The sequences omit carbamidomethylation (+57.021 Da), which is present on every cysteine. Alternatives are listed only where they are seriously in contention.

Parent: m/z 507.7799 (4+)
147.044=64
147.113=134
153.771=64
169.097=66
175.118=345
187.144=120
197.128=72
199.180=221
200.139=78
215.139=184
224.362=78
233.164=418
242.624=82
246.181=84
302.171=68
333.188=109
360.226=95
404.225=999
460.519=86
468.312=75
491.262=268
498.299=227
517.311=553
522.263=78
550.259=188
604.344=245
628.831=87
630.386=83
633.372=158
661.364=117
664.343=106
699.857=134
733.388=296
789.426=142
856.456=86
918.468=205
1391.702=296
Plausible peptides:
#1 TKEPKDTLEVDAALIATGR 90%
Modifications: none | Formula: C87H150N24O31 | Precursor error: +0.3 ppm | Intensity explained: 36% | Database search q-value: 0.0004 | Residues whose order the peaks leave open: T1-D11, T17-G18
Fragment annotation: y1 = 175.118, y3 = 333.188, y4 = 404.225, y5 = 517.311, y6 = 630.386, b11++ = 628.831, b12++ = 664.343, b13++ = 699.857

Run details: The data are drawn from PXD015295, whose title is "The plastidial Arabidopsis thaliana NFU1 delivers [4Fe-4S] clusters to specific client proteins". Species of origin: Arabidopsis thaliana. Recorded for this sample: material: seedlings; time: 14 days; extract: anti-GFP co-immunoprecipitate. Digest: trypsin. Run on Q Exactive. Peaks come from MaxQuant's processed lists, in which most multiply charged fragments are given as 1+.